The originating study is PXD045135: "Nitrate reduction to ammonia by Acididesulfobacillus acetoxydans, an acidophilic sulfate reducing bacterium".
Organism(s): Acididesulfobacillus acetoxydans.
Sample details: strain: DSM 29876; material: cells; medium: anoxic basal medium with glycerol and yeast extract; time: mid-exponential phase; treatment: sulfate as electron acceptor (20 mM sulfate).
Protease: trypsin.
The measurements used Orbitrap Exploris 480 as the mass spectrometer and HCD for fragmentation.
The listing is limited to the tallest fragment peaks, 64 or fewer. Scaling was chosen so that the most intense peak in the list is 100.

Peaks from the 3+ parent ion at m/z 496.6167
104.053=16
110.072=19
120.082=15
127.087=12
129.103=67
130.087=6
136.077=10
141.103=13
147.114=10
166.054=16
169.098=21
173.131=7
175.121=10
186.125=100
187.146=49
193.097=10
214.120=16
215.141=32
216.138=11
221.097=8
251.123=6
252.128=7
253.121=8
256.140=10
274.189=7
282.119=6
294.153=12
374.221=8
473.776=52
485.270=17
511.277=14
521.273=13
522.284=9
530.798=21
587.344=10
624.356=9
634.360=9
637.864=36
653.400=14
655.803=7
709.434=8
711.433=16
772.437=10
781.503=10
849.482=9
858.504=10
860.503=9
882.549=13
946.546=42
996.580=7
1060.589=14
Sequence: NVTLNPSKLNLKM(+15.99) (99%)
Modified residues: oxidation on M13 | Elemental formula: C64H114N18O20S | Intensity explained: 56% | Cleavages seen: 8 of 12 | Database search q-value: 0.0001 | Residues the ladder does not order: N1-V2, P6-K8, N10-L11
Annotated peaks:
104.053=16 = imm. M
110.072=19 = unassigned
120.082=15 = unassigned
127.087=12 = unassigned
129.103=67 = unassigned
130.087=6 = unassigned
136.077=10 = unassigned
141.103=13 = unassigned
147.114=10 = unassigned
166.054=16 = y1
169.098=21 = unassigned
173.131=7 = unassigned
175.121=10 = unassigned
186.125=100 = a2
187.146=49 = int(TL-CO)
193.097=10 = unassigned
214.120=16 = b2
215.141=32 = int(TL)
216.138=11 = int(SK)
221.097=8 = unassigned
251.123=6 = unassigned
252.128=7 = unassigned
253.121=8 = unassigned
256.140=10 = unassigned
274.189=7 = unassigned
282.119=6 = unassigned
294.153=12 = y2
374.221=8 = unassigned
473.776=52 = y8 2+
485.270=17 = unassigned
511.277=14 = unassigned
521.273=13 = y4
522.284=9 = y9-NH3 2+
530.798=21 = y9 2+
587.344=10 = y10 2+
624.356=9 = unassigned
634.360=9 = y5
637.864=36 = y11 2+
653.400=14 = int(PSKLNL)
655.803=7 = unassigned
709.434=8 = unassigned
711.433=16 = unassigned
772.437=10 = unassigned
781.503=10 = unassigned
849.482=9 = unassigned
858.504=10 = unassigned
860.503=9 = unassigned
882.549=13 = y8-CH4SO
946.546=42 = y8
996.580=7 = unassigned
1060.589=14 = y9